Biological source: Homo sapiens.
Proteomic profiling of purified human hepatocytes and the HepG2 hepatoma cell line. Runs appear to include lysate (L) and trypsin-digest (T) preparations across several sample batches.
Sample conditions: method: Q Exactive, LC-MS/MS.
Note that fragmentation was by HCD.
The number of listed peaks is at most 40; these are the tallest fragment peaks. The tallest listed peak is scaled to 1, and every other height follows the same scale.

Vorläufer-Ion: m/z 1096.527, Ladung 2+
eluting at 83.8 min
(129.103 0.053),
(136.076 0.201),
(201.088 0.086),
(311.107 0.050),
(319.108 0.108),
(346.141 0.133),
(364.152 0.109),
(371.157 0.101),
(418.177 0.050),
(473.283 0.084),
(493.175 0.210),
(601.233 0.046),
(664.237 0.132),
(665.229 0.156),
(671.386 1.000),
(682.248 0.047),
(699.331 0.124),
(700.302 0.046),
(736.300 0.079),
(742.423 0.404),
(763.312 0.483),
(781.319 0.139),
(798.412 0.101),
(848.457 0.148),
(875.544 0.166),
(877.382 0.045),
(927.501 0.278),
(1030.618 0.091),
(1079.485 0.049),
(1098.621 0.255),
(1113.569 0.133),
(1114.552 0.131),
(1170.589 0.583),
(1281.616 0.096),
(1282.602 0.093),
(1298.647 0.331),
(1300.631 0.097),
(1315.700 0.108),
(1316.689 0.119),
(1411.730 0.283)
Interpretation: EAYM(ox)GNVLQGGEGQAPTRQAV (prob. 99%)
Modified residues: oxidation on M4
Elemental formula: C91H146N28O33S
Share of listed intensity explained: 75%
Bond coverage: 11 of 20
Organism: Homo sapiens
Stretches of unproven order: E1-A2, M4-N6, G11-E12, G13-Q14, P16-T17, R18-V21
Matched peaks: 136.076 (immonium Y) | 201.088 (b2) | 311.107 (internal YM(ox)) | 319.108 (internal M(ox)GN) | 346.141 (b3-H2O) | 364.152 (b3) | 418.177 (internal M(ox)GNV) | 473.283 (y4) | 493.175 (b4-H2O) | 664.237 (b6-H2O) | 665.229 (b6-NH3) | 671.386 (y6) | 682.248 (b6) | 742.423 (y7) | 763.312 (b7-H2O) | 781.319 (b7) | 877.382 (b8-NH3) | 927.501 (y9) | 1079.485 (b10) | 1113.569 (y11) | 1170.589 (y12) | 1281.616 (y13-NH3) | 1298.647 (y13) | 1411.730 (y14)